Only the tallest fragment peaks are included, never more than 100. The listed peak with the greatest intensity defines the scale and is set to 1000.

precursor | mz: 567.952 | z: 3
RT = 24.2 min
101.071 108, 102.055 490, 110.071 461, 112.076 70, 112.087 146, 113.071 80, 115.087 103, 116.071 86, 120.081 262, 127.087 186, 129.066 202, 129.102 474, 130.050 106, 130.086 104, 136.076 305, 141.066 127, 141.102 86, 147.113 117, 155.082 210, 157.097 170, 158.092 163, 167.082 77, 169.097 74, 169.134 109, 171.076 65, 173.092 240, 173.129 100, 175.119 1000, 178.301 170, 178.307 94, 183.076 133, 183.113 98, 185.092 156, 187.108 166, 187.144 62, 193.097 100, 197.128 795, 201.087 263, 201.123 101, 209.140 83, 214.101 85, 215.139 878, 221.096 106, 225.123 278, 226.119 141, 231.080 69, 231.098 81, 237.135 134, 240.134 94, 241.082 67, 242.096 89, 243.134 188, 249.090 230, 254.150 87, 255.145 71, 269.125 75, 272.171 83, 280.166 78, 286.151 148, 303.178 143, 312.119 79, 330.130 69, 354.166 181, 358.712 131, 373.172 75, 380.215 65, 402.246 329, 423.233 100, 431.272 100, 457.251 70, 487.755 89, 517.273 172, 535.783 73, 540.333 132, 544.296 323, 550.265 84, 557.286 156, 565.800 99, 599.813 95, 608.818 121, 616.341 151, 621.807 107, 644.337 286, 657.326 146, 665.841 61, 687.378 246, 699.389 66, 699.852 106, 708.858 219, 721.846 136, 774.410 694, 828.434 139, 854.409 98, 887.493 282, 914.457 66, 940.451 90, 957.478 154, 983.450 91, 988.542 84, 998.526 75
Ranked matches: no peptide assigned
Observed mass: 1700.834 Da

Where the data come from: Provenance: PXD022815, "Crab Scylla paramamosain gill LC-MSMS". Organism(s): Scylla paramamosain. The sample was digested using trypsin. Fragmentation: HCD; instrument: Orbitrap Fusion Lumos.